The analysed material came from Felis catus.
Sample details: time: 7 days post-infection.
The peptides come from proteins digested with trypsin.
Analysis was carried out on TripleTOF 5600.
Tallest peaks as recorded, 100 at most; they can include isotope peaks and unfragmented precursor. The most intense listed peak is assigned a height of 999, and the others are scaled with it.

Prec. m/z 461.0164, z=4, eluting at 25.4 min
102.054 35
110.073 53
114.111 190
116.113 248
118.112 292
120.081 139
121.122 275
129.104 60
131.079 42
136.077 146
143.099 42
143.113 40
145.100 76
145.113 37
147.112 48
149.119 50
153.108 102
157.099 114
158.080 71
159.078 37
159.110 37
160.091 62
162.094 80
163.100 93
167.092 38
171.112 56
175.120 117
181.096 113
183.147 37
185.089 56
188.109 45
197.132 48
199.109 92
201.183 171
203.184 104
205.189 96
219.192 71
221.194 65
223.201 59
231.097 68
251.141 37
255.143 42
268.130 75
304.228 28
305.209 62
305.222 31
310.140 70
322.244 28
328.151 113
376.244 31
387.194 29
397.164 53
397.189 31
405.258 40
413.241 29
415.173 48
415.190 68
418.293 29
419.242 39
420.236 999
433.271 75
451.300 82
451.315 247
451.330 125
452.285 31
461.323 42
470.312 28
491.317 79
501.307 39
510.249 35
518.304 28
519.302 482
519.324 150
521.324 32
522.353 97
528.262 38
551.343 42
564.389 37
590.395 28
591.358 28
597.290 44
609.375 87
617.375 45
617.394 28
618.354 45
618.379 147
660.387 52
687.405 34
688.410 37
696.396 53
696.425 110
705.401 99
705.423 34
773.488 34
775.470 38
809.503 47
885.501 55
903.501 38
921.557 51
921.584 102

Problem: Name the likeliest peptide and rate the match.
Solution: (itraq8)-DVVSPTEISSAK(itraq8) - firm, 99%

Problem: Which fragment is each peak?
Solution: imm(E) 102.054, reporter ion 114.111, reporter ion 116.113, reporter ion 118.112, reporter ion 121.122, cleaved tag 305.209, internal PTE-H2O 310.140, internal PTE 328.151, y5++ 405.258, b1+ 420.236, y1+ 451.315, a2+ 491.317, b2-H2O+ 501.307, b2+ 519.302, y2+ 522.353, internal PTEIS 528.262, y3+ 609.375, b3+ 618.379, b4-H2O+ 687.405, y4+ 696.425, b4+ 705.401, y5+ 809.503, b6-H2O+ 885.501, b6+ 903.501

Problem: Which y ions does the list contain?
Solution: y1, y2, y3, y4 and y5.

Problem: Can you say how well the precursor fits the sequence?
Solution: We calculate m/z 461.0174, so the error is -2.1 ppm.